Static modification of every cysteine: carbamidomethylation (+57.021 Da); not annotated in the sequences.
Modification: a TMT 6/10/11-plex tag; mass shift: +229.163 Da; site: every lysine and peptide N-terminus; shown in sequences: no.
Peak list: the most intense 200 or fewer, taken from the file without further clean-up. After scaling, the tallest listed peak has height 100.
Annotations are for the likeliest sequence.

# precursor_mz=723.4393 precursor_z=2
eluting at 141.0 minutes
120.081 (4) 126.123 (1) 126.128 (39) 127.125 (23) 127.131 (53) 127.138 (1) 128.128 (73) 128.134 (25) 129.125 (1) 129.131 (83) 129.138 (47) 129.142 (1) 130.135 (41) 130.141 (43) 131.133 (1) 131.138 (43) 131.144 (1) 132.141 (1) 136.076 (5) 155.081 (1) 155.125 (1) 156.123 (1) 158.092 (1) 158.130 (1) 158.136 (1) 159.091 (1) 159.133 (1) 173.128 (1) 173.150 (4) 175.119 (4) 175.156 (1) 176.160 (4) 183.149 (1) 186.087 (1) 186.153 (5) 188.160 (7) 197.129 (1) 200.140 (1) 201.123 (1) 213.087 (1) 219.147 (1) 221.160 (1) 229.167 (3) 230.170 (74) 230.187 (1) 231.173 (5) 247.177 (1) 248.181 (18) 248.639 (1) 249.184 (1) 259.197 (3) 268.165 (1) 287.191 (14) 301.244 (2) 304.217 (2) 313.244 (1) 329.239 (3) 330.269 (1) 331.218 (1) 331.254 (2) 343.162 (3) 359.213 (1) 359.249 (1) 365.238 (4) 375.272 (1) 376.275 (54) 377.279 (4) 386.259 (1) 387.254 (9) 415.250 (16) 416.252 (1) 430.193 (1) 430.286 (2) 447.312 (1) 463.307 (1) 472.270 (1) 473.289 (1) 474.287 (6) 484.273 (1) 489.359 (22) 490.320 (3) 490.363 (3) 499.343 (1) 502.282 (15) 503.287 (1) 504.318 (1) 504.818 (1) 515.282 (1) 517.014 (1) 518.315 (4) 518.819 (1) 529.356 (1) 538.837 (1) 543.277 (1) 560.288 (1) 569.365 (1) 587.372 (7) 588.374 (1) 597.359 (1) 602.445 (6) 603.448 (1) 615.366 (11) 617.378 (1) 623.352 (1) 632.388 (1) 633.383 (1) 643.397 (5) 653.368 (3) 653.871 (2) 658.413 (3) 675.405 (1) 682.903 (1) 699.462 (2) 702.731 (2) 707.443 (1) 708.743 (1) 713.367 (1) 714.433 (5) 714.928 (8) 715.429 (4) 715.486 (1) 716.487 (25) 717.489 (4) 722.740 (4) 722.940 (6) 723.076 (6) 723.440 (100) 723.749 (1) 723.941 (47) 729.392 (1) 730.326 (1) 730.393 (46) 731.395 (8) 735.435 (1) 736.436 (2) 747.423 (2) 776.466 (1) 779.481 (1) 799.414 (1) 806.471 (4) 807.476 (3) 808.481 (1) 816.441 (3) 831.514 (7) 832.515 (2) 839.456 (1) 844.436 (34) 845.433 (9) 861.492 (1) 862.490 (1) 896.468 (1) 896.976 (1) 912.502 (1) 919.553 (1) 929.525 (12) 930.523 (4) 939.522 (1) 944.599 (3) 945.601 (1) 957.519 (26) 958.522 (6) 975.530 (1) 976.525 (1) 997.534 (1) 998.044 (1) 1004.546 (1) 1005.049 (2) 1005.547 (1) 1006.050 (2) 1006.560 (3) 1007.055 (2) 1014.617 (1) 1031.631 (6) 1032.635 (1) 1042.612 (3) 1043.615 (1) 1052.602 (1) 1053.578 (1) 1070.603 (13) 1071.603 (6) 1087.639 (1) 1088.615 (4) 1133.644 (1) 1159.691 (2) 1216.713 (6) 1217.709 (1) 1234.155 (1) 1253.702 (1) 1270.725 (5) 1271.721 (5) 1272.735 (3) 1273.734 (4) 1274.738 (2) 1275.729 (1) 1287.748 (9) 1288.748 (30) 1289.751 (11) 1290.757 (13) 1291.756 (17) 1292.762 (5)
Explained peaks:
376.275	y1
489.359	y2
602.445	y3
716.487	y4
831.514	y5
944.599	y6
1031.631	y7
1159.691	y8
287.191	b1
415.250	b2
502.282	b3
615.366	b4
730.393	b5
844.436	b6
957.519	b7
1070.603	b8
359.249	y1-NH3
699.462	y4-NH3
484.273	b3-H2O
597.359	b4-H2O
713.367	b5-NH3
1052.602	b8-H2O
1053.578	b8-NH3
259.197	a1
387.254	a2
474.287	a3
587.372	a4
816.441	a6
929.525	a7
1042.612	a8
714.433	prec-H2O^2
714.928	prec-NH3^2
723.440	prec^2
173.128	int. SL-CO
201.123	int. SL
343.162	int. LDN
430.193	int. SLDN
230.170	tag ion
126.123	reporter
126.128	reporter
127.125	reporter
127.131	reporter
127.138	reporter
128.128	reporter
128.134	reporter
129.125	reporter
129.131	reporter
129.138	reporter
129.142	reporter
130.135	reporter
130.141	reporter
131.133	reporter
131.138	reporter
131.144	reporter
132.141	reporter isotope
231.173	tag ion isotope
377.279	y1 isotope
416.252	b2 isotope
490.363	y2 isotope
503.287	b3 isotope
588.374	a4 isotope
603.448	y3 isotope
715.429	prec-NH3^2 isotope
717.489	y4 isotope
723.941	prec^2 isotope
731.395	b5 isotope
832.515	y5 isotope
845.433	b6 isotope
930.523	a7 isotope
945.601	y6 isotope
958.522	b7 isotope
1032.635	y7 isotope
1043.615	a8 isotope
1071.603	b8 isotope
Suggested sequence: GQSLDNLIK - 99%
Formula: C58[13C]8H114N14[15N]2O19 | Precursor error: -1.0 ppm | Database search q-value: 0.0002 | Order taken from the database: none

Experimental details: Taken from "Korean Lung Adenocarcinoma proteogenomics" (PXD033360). Material from Homo sapiens was analysed. Sample details: material: lung tissue; clinical group: never-smoker lung adenocarcinoma without EGFR or ALK alteration; extract: tryptic peptides, high-pH reversed-phase fraction, global proteome; fraction: 1. The proteins had been digested by trypsin. These are HCD spectra acquired on Q Exactive.